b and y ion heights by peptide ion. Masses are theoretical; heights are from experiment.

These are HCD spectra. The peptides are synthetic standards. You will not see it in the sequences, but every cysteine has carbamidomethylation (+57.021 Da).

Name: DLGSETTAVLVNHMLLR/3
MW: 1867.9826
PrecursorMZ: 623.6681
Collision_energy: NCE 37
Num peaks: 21
175.119 21 y1
229.118 45 b2
286.140 18 b3
288.203 6 y2
392.218 6 y6^2
401.287 9 y3
441.753 6 y7^2
498.295 12 y8^2
532.328 18 y4
547.829 9 y9^2
583.347 6 y10^2
633.871 6 y11^2
669.386 21 y5
684.395 6 y12^2
783.429 58 y6
882.498 67 y7
995.582 100 y8
1094.650 52 y9
1165.687 36 y10
1266.735 18 y11
1367.783 3 y12

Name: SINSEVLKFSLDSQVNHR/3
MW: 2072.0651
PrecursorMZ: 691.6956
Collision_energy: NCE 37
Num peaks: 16
175.119 71 y1
201.123 97 b2
312.178 20 y2
315.166 8 b3
370.694 7 y6^2
426.221 36 y3
428.207 7 y7^2
525.289 34 y4
528.265 12 y9^2
653.348 18 y5
722.389 15 y12^2
740.380 100 y6
855.407 69 y7
968.491 34 y8
1055.523 86 y9
1202.591 97 y10

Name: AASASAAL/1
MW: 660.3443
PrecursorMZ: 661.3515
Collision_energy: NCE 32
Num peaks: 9
143.081 8 b2
203.139 20 y2
230.114 100 b3
274.176 4 y3
301.151 55 b4
361.208 7 y4
388.183 27 b5
459.220 32 b6
530.257 12 b7

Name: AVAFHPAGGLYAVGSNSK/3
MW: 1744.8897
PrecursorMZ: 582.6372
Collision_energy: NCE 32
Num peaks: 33
147.113 10 y1
171.113 21 b2
234.145 10 y2
242.150 5 b3
296.158 6 y6^2
348.188 9 y3
413.209 2 y8^2
435.220 10 y4
461.251 4 b10^2
492.241 100 y5
526.277 20 b5
542.782 3 b11^2
562.291 1 y12^2
578.301 3 b12^2
591.310 68 y6
610.817 4 y13^2
623.330 1 b6
662.347 59 y7
679.347 6 y14^2
694.367 3 b7
751.389 11 b8
752.881 2 y15^2
788.399 26 y16^2
800.399 2 b17^2
808.410 31 b9
825.410 17 y8
837.934 3 y17^2
921.494 68 b10
1052.537 3 y11
1084.557 22 b11
1123.574 2 y12
1155.595 16 b12
1220.627 22 y13

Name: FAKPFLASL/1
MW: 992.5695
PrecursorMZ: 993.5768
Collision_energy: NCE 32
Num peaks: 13
219.113 3 b2
219.134 11 y2
290.171 2 y3
347.208 9 b3
403.255 9 y4
444.261 15 b4
550.324 2 y5
591.329 19 b5
647.376 100 y6
704.413 42 b6
775.471 66 y7
846.508 3 y8
862.482 14 b8

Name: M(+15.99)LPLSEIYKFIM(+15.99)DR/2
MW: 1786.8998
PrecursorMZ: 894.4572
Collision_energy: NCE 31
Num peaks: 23
175.119 8 y1
261.127 12 b2
290.146 2 y2
358.180 5 b3
437.181 3 y3
471.264 4 b4
550.265 5 y4
558.296 2 b5
659.329 9 y10^2
687.338 4 b6
697.334 11 y5
715.871 3 y11^2
764.397 100 y12^2
800.422 2 b7
820.939 5 y13^2
825.429 7 y6
988.492 17 y7
1101.576 7 y8
1230.619 6 y9
1238.649 1 b10
1317.651 11 y10
1430.735 3 y11
1527.788 21 y12

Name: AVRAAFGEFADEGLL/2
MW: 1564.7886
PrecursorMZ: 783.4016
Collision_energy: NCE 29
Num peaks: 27
132.102 7 y1
171.113 16 b2
245.186 18 y2
302.207 5 y3
327.214 9 b3
398.251 3 b4
401.714 6 b8^2
431.250 2 y4
469.288 18 b5
475.248 14 b9^2
510.767 9 b10^2
546.277 1 y5
568.280 24 b11^2
616.357 21 b6
632.801 9 b12^2
661.312 16 b13^2
673.378 7 b7
717.854 2 b14^2
764.383 1 y7
802.421 55 b8
949.489 32 b9
1020.526 44 b10
1135.553 39 b11
1264.596 24 b12
1321.617 100 b13
1395.690 2 y13
1434.701 7 b14

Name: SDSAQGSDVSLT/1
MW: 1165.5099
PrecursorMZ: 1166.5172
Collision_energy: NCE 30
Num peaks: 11
203.066 22 b2
233.150 5 y2
290.098 43 b3
361.135 45 b4
489.194 88 b5
546.215 70 b6
633.247 33 b7
748.274 100 b8
806.389 7 y8
847.343 53 b9
934.375 18 b10

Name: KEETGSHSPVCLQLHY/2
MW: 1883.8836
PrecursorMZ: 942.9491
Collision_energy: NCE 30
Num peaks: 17
182.081 12 y1
319.140 100 y2
432.224 24 y3
560.283 12 y4
663.311 15 b12^2
727.341 39 b13^2
769.348 15 b7
783.883 33 b14^2
814.380 12 y14^2
833.397 18 y6
852.412 61 b15^2
856.380 36 b8
878.902 9 y15^2
1029.519 36 y8
1116.551 27 y9
1253.609 9 y10
1566.758 9 b14

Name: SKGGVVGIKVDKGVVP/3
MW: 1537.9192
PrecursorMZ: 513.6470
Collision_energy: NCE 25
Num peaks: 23
116.071 100 y1
215.139 17 y2
216.134 31 b2
273.156 1 b3
421.261 3 y8^2
429.246 6 b5
463.295 3 b10^2
506.314 1 y10^2
520.809 3 b11^2
528.314 6 b6
555.848 1 y11^2
584.856 4 b12^2
585.336 6 b7
605.382 9 y12^2
613.367 3 b13^2
614.351 1 y6
633.893 2 y13^2
662.403 51 y14^2
662.901 56 b14^2
698.420 12 b8
712.435 90 b15^2
726.451 6 y15^2
1209.757 2 y12

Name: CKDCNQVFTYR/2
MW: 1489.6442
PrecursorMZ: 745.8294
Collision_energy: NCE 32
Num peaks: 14
175.119 31 y1
289.133 21 b2
338.182 13 y2
404.160 17 b3
439.230 29 y3
564.190 6 b4
586.298 49 y4
665.814 21 y10^2
685.367 27 y5
806.292 6 b6
813.425 24 y6
927.468 26 y7
1087.499 41 y8
1202.526 100 y9

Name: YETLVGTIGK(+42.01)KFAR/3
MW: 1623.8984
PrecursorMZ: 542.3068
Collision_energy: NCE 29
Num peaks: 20
175.119 2 y1
246.156 2 y2
293.113 28 b2
374.727 3 y6^2
393.224 4 y3
394.161 7 b3
431.269 4 y7^2
481.793 5 y8^2
510.303 48 y9^2
521.319 4 y4
559.838 60 y10^2
616.380 28 y11^2
666.904 100 y12^2
691.425 3 y5
731.425 22 y13^2
748.446 20 y6
861.531 7 y7
962.578 4 y8
1019.600 21 y9
1118.668 9 y10

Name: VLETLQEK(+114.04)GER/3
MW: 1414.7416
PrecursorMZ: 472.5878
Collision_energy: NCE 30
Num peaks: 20
175.119 24 y1
213.160 45 b2
302.164 4 y4^2
304.162 9 y2
342.202 5 b3
361.183 73 y3
366.685 2 y5^2
430.715 16 y6^2
443.250 5 b4
487.257 35 y7^2
537.781 23 y8^2
602.302 22 y9^2
603.321 57 y4
621.322 2 b10^2
658.844 18 y10^2
732.363 100 y5
860.422 97 y6
973.506 36 y7
1074.554 27 y8
1203.596 3 y9

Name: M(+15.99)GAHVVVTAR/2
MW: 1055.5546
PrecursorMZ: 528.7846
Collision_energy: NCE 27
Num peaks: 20
175.119 17 y1
205.064 29 b2
246.156 5 y2
276.101 31 b3
347.204 19 y3
391.238 59 y7^2
413.160 34 b4
426.756 19 y8^2
446.272 31 y4
455.267 11 y9^2
512.229 36 b5
545.341 100 y5
611.297 18 b6
644.409 72 y6
710.365 11 b7
781.468 65 y7
811.413 4 b8
852.505 6 y8
882.450 3 b9
909.526 8 y9